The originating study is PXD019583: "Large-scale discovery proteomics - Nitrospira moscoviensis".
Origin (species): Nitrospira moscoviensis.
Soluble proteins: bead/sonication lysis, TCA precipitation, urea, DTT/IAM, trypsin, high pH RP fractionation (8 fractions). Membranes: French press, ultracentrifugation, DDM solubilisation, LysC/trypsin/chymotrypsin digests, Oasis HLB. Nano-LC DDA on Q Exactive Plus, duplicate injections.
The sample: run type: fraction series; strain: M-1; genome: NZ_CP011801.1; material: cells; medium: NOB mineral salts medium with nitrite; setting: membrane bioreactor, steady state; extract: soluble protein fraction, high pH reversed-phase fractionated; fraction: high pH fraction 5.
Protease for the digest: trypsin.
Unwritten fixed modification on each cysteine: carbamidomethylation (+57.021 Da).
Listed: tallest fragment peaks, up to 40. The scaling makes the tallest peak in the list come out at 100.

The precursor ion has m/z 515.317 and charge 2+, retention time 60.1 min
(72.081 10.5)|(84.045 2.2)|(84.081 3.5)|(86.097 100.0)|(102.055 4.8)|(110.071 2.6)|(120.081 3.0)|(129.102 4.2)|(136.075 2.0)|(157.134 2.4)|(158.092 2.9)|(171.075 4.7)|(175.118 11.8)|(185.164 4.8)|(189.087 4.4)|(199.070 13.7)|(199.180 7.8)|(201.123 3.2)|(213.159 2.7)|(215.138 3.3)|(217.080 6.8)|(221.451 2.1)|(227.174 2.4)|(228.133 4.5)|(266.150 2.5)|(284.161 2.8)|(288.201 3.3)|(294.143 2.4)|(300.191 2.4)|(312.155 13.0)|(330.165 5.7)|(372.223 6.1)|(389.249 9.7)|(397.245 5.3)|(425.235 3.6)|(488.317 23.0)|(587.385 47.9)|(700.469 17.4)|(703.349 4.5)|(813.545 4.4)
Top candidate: ESLIVVTLR
Confidence: confident, 99%
Modifications: none
Calculated monoisotopic mass: 1028.6230 Da
Bond coverage: 7 of 8
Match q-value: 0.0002
Protein: Putative Regulatory protein, FmdB family (NITMOv2_3832, A0A0K2GH04)
Protein positions: 16-24
Species: Nitrospira moscoviensis
Precursor neutral mass: 1028.619 Da
Peak identities:
- Imm-L/I, 86.097
- y5, 587.385
- y4, 488.317
- y6, 700.469
- b2-H2O, 199.070
- b3-H2O, 312.155
- y1, 175.118
- Imm-V, 72.081
- y3, 389.249
- internal-LI-CO, 199.180
- b2, 217.080
- y3-NH3, 372.223
- b3, 330.165
- a1, 102.055
- internal-IV-CO, 185.164
- y7, 813.545
- a2, 189.087
- b4-H2O, 425.235
- internal-TL, 215.138
- y2, 288.201
- internal-SL, 201.123
- y1-NH3, 158.092
- internal-IV, 213.159
- internal-VVT, 300.191
- internal-LI, 227.174
- Imm-E-H2O, 84.045